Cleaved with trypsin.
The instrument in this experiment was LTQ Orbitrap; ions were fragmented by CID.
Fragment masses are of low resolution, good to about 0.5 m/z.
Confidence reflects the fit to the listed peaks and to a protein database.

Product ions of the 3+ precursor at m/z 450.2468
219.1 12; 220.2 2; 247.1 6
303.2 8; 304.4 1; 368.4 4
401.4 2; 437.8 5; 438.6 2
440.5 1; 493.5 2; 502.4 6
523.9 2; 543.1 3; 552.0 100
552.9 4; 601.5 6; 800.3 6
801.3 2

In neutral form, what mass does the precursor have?
1347.719 Da = 3 × (m/z − 1.00728).

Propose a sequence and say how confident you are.
FVVEKAEQDKR, confident

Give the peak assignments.
219.1 a2; 247.1 b2; 303.2 y2; 368.4 y9³⁺; 437.8 y7²⁺; 502.4 y8²⁺; 552.0 y9²⁺; 601.5 y10²⁺